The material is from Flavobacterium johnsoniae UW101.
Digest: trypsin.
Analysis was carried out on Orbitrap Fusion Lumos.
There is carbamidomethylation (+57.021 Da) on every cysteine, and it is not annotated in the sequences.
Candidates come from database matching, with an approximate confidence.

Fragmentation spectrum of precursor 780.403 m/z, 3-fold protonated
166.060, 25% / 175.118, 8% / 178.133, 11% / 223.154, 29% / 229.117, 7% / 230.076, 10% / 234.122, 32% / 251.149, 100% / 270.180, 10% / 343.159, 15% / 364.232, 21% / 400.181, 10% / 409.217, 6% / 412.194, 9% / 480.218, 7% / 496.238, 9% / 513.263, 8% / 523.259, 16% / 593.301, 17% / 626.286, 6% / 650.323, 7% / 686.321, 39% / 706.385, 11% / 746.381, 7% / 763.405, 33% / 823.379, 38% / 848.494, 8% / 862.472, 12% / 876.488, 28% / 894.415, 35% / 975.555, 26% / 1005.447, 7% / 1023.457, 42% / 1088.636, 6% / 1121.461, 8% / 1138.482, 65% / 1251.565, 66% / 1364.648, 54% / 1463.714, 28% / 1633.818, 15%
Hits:
1. LHLDNIGLVIIDEAHYNSFR, probability 99%
Mods: none; Protein match: Type III restriction enzyme, res subunit (Fjoh_2849, A5FG06); Location: 128-147
Explained peaks:
y1: 175.118
a2: 223.154
internal LD: 229.117
internal DN: 230.076
b2: 251.149
internal GLV: 270.180
internal LDN: 343.159
b3: 364.232
internal DNIG: 400.181
y3: 409.217
y6(2+): 412.194
internal HLDN: 480.218
y4: 523.259
b5: 593.301
y10(2+): 626.286
y5: 686.321
b6: 706.385
b7-NH3: 746.381
b7: 763.405
y6: 823.379
a8: 848.494
b8: 876.488
y7: 894.415
b9: 975.555
y8-H2O: 1005.447
y8: 1023.457
b10: 1088.636
y9-NH3: 1121.461
y9: 1138.482
y10: 1251.565
y11: 1364.648
y12: 1463.714
y14: 1633.818